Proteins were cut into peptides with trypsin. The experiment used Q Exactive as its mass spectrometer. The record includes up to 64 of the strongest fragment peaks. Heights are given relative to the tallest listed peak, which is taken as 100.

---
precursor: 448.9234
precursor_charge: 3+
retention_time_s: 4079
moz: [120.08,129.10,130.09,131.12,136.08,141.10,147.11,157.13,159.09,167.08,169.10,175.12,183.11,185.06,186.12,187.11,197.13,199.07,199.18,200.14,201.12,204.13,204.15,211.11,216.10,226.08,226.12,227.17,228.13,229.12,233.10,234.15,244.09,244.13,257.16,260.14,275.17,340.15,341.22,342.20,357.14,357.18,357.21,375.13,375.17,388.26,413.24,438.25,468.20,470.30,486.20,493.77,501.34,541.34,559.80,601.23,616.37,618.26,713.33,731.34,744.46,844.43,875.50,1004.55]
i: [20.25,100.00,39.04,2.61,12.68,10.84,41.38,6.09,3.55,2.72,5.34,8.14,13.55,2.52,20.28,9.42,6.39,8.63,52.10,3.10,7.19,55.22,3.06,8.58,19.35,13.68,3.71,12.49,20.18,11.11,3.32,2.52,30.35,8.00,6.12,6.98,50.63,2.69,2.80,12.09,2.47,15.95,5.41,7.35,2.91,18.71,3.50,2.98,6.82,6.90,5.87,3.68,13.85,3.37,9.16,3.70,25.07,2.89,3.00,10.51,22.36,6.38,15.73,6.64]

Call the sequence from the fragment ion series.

The 3+ precursor ion, m/z 448.9234, has neutral mass 1343.748 Da.

y-ion series, C-terminus onward, starting at 19.018 (water plus a proton):
y1 147.11: +128.09 = K
y2 204.13: +57.02 = G
y3 275.17: +71.04 = A
y4 388.26: +113.09 = L/I
y5 501.34: +113.08 = L/I
y6 616.37: +115.03 = D
y7 744.46: +128.09 = K
y8 875.50: +131.04 = M
y9 1004.55: +129.05 = E
Remainder from the last y ion to MH+: 340.21 = an unread stretch

Starting from a proton (1.007), the b series reads from the N-terminus:
b2 227.17: +226.16 = a gap consistent with L/I + L/I
b3 341.22: +114.05 = N
b ion 844.43: +503.21 = an unread stretch

What the steps support is (226.16 Da)NEMKDLLAGK; they leave the rest open. L stands for leucine or isoleucine, which have the same mass.

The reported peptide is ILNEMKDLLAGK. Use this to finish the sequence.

226.16 = IL (calculated 226.168)
Whole peptide: calculated 1343.748 Da, measured 1343.748.

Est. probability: 0.99
Assigned peaks: y1 at 147.11, y2 at 204.13, y3 at 275.17, y4 at 388.26, y5 at 501.34, y6 at 616.37, y7 at 744.46, y8 at 875.50, y8++ at 438.25, y9 at 1004.55, y10++ at 559.80, b2 at 227.17, b3 at 341.22, b7 at 844.43, y1-H2O at 129.10, y1-NH3 at 130.09, y2-H2O at 186.12, y2-NH3 at 187.11, y3-H2O at 257.16, y9-H2O++ at 493.77, a2 at 199.18, int LN-CO at 200.14, int DL-CO at 201.12, int NE-CO at 216.10, int NE-H2O at 226.08, int LN at 228.13, int DL at 229.12, int NE at 244.09, int KD at 244.13, int MK at 260.14, int DLL at 342.20, int LNE at 357.18, int KDL at 357.21, int NEM at 375.13, int DLLA at 413.24, int KDLL at 470.30